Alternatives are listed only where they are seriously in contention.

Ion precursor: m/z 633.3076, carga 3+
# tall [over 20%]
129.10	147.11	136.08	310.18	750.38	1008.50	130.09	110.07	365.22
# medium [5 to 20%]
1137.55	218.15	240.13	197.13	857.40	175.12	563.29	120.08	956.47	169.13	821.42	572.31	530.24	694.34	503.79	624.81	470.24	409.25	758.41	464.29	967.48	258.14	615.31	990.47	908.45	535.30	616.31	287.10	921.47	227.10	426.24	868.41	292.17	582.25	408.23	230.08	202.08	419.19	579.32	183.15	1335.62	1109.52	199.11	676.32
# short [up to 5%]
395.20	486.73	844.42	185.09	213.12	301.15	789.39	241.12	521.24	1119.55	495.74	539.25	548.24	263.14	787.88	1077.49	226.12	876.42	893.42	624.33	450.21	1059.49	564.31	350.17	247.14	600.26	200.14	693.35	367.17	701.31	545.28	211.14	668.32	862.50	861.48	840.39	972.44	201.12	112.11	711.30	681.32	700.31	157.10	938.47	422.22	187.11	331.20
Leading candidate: (+26)-LGTQHPESNSAGNDVFAK (85%)
Modifications: an acetaldehyde adduct on the N-terminus
Theoretical neutral mass: 1896.8966 Da
Error: +2.3 ppm
Species: Homo sapiens
Observed mass: 1896.901 Da
Identified fragments:
- imm(H), 110.07
- a1, 112.11
- imm(F), 120.08
- y1-18, 129.10
- y1-17, 130.09
- y1, 147.11
- a2, 169.13
- b2, 197.13
- y2-18, 200.14
- y2-17, 201.12
- y2, 218.15
- int(GND), 287.10
- y3, 365.22
- int(TQH), 367.17
- b7^2+, 395.20
- b4-18, 408.23
- b4, 426.24
- y4, 464.29
- b9-18^2+, 486.73
- b9^2+, 495.74
- b10-18^2+, 530.24
- a5, 535.30
- b10^2+, 539.25
- b5-18, 545.28
- b5, 563.29
- y5, 579.32
- y13^2+, 668.32
- y7, 750.38
- b7, 789.39
- y8, 821.42
- b8, 876.42
- y9, 908.45
- b9, 990.47
- b10-18, 1059.49
- b10, 1077.49
- y11, 1109.52
- y13, 1335.62

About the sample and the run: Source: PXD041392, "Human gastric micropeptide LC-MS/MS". Origin (species): Homo sapiens. Conditions of this sample: extract: 3-10 kDa ultrafiltration fraction. Protease: trypsin. Recorded with HCD fragmentation (instrument: Orbitrap Fusion Lumos).